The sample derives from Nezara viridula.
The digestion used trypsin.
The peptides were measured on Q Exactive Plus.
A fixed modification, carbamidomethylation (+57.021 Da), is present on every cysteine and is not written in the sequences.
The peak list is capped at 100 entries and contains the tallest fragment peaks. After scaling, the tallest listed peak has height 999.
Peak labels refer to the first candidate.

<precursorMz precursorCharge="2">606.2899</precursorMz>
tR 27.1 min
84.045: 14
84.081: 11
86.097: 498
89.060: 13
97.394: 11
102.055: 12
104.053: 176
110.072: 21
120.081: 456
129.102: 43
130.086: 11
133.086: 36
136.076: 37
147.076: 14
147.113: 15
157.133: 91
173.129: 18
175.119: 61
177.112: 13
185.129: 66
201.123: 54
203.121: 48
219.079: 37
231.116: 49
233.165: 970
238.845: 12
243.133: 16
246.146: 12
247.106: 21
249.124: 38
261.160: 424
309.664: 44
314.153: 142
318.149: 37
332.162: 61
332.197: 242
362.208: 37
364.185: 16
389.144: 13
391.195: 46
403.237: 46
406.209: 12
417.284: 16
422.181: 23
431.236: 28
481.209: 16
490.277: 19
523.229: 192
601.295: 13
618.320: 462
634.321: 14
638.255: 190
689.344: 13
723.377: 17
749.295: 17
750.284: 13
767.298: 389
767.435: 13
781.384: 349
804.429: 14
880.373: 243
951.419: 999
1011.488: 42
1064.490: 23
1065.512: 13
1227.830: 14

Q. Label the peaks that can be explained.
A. y1 +R (175.119), y3 +SC (422.181), y4 +T (523.229), y5 +D (638.255), y6 +E (767.298), y8 +AL (951.419), b2 +FI (261.160), b3 +A (332.197), b6 +LED (689.344), y6-H2O (749.295), a2 (233.165), IA-CO internal (157.133), IA internal (185.129), LE internal (243.133), imm. E-H2O (84.045), imm. L/I (86.097), imm. E (102.055), imm. F (120.081)

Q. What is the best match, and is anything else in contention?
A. {"FIALEDTSCR": "99%"}
Looks chimeric with: LSMVYPTSTGR [z=2] - b2 (201.123), b3 (332.162), y6 (618.320), y7 (781.384), y9 (1011.488)